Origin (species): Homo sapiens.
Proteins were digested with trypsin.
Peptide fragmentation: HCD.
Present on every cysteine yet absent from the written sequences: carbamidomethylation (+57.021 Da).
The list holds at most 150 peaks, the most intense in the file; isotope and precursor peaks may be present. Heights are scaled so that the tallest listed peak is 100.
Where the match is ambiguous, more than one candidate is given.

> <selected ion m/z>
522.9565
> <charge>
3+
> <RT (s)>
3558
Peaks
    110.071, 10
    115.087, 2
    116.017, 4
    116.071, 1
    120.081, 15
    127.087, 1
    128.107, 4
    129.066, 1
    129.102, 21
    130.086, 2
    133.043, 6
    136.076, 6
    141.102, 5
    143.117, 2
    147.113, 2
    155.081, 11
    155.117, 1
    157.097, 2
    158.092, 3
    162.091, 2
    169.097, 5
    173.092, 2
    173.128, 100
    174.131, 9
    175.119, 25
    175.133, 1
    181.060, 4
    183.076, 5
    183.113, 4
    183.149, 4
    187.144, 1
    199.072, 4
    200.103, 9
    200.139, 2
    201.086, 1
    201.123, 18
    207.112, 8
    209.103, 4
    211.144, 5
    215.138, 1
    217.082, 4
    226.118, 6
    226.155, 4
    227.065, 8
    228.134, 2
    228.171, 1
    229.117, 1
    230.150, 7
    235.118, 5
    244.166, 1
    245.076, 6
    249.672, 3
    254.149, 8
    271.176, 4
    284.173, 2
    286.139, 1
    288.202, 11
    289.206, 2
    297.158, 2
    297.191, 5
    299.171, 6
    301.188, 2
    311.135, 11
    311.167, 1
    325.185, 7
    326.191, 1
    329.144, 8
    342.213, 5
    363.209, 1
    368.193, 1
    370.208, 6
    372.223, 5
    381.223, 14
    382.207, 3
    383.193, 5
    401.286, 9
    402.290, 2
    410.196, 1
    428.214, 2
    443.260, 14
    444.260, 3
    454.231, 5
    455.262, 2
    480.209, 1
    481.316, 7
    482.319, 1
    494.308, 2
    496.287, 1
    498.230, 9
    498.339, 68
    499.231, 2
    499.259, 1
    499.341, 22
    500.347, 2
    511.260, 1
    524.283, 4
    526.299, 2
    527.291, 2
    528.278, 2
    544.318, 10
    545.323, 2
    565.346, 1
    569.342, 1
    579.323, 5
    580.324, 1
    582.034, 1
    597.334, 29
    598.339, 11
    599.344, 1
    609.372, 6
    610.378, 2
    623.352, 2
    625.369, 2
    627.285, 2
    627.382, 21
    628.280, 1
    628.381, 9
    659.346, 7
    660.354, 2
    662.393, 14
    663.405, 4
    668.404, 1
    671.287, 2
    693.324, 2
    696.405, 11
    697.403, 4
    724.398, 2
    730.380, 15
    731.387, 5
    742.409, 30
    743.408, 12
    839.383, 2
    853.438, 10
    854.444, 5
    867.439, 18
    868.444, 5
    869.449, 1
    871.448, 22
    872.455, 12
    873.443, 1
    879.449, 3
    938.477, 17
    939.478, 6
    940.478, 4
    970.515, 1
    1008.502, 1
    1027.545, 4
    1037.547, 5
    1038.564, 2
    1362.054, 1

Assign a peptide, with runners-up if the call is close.
TKAAAPGVEDEPLLR (0.99)

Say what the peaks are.
498.34 → y_4
742.41 → y_6
597.33 → b_7
175.12 → y_1
871.45 → y_7
499.34 → y_4 iso1
627.38 → y_5
443.26 → b_5
743.41 → y_6 iso1
872.46 → y_7 iso1
288.20 → y_2
598.34 → b_7 iso1
696.41 → b_8
853.44 → y_7-H2O
628.38 → y_5 iso1
401.29 → y_3
254.15 → int(PGV)
230.15 → b_2
481.32 → y_4-NH3
325.19 → int(APGV)
299.17 → b_7^2
609.37 → y_5-H2O
226.12 → int(APG)
383.19 → int(PGVE)
854.44 → y_7-H2O iso1
372.22 → b_4
579.32 → b_7-H2O
342.21 → int(KAAA)
271.18 → y_2-NH3
697.40 → b_8 iso1
1027.55 → y_9
249.67 → y_4^2
158.09 → y_1-NH3
444.26 → b_5 iso1
500.35 → y_4 iso2
402.29 → y_3 iso1
610.38 → y_5-H2O iso1
289.21 → y_2 iso1
724.40 → y_6-H2O
301.19 → b_3
569.34 → a_7
668.40 → a_8
599.34 → b_7 iso2
970.52 → y_8
326.19 → int(APGV) iso1
580.32 → b_7-H2O iso1
482.32 → y_4-NH3 iso1
286.14 → int(GVE)
Further peaks fit a co-eluting peptide: FSPAGVEGCPALPHK/3 at m/z 522.93, with y_1 147.11, y_2 284.17, y_3 381.22, y_4 494.31, y_5 565.35, y_6 662.39, y_8 879.45